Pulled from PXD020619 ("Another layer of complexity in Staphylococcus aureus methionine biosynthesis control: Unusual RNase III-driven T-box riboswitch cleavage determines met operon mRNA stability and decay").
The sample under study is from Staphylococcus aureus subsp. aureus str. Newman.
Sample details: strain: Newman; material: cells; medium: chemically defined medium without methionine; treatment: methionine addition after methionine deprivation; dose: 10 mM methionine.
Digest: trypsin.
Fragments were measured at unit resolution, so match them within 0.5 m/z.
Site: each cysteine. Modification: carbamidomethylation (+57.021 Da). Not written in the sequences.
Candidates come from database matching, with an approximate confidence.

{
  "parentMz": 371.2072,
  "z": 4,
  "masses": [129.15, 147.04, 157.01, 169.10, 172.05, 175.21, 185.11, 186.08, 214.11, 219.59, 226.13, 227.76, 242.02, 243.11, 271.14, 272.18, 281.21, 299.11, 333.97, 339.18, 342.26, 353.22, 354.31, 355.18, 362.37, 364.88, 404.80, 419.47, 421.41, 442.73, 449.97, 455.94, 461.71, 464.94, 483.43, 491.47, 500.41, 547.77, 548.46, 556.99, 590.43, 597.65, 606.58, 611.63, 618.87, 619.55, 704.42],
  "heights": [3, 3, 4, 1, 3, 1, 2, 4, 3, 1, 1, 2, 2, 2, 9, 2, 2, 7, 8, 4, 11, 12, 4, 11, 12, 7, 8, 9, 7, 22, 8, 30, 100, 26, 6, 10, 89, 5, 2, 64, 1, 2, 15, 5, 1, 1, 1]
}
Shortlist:
* VGNVLASHGLSKGDK (confidence 0.99)
PTMs: none
Elemental formula: C63H108N20O21
Theoretical neutral mass: 1480.7998 Da
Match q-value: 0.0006
Precursor neutral mass: 1480.800 Da
Stretches of unproven order: G9-D14
Peak assignments: 147.04 y(1) +K; 704.42 y(7); 421.41 y(8)++ +H; 464.94 y(9)++ +S; 500.41 y(10)++ +A; 333.97 y(10)+++; 556.99 y(11)++ +L; 606.58 y(12)++ +V; 404.80 y(12)+++; 442.73 y(13)+++ +N; 461.71 y(14)+++ +G; 157.01 b(2) +VG; 271.14 b(3) +N; 483.43 b(5) +VL; 491.47 y(10)-H2O++; 547.77 y(11)-H2O++; 342.26 a(4)